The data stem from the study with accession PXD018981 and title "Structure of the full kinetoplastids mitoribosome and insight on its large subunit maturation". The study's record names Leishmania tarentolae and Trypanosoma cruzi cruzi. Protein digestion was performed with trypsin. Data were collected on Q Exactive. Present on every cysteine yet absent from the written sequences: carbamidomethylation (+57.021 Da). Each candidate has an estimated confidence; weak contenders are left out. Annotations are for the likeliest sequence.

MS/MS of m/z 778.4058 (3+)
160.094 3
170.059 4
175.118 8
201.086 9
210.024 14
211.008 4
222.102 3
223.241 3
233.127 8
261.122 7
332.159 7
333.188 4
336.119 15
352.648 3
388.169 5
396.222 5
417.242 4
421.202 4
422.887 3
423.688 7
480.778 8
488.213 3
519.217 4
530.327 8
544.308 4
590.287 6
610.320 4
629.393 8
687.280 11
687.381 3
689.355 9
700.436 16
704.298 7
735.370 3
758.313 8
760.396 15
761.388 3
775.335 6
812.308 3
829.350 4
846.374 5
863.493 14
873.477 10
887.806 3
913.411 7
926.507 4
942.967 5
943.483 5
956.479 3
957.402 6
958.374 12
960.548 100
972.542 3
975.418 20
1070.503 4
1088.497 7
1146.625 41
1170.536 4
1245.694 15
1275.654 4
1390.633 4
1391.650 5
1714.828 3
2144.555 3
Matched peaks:
175.118: y1 +R
417.242: y3 +LE
530.327: y4 +L
629.393: y5 +V
700.436: y6 +A
863.493: y7 +Y
960.548: y8 +P
480.778: y8++
1146.625: y9 +W
1245.694: y10 +V
704.298: b6
775.335: b7 +A
846.374: b8 +A
975.418: b9 +E
1088.497: b10 +I
758.313: b7-NH3
829.350: b8-NH3
957.402: b9-H2O
1170.536: b11-NH3
201.086: int. EA
233.127: int. PY-CO
261.122: int. PY
332.159: int. PYA
544.308: int. PYAVL
Best match: QQFGNEAAEIVWPYAVLLER, probability 99%
Modifications: none | Formula: C108H161N27O31 | Precursor mass error: +4.4 ppm | Share of listed intensity explained: 60% | Bond coverage: 13 of 19 | Observed mass: 2332.196 Da | Order not shown by the fragments: Q1-E6, L18-E19